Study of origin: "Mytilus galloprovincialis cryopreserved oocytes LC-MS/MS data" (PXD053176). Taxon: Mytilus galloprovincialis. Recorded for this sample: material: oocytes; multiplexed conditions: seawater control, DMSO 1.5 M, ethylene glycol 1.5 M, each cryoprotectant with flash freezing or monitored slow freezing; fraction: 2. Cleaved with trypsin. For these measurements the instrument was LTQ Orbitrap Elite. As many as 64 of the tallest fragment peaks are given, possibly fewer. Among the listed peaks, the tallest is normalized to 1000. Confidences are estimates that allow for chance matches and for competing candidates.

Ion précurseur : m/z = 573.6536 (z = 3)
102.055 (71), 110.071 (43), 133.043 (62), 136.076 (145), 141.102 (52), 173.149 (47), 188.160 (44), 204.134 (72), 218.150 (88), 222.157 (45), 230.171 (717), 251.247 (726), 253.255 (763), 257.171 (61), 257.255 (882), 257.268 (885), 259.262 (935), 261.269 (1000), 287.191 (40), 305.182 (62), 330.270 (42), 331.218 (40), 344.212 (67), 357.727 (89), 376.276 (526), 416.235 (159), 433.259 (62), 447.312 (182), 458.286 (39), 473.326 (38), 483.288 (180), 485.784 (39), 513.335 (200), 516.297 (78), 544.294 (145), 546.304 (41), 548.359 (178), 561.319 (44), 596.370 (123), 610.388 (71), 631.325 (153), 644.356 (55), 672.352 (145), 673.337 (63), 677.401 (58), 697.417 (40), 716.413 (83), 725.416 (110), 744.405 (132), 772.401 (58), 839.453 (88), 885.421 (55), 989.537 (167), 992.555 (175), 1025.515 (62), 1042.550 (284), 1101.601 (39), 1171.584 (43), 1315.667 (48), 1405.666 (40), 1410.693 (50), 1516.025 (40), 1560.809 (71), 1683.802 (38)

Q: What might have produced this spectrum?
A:
1. [+229.1629]-NRLENADETAK[+229.1629] - very strong, 99%

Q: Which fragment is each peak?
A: 102.06 immonium E | 230.17 cleaved tag | 344.21 b1+ | 376.28 y1+ | 447.31 y2+ | 483.29 b2-NH3+ | 548.36 y3+ | 596.37 b3-NH3+ | 677.40 y4+ | 725.42 b4-NH3+ | 839.45 b5-NH3+ | 1025.52 b7-NH3+ | 1042.55 b7+ | 1171.58 b8+

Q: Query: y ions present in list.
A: y1, y2, y3 and y4.

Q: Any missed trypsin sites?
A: 1, namely after R2.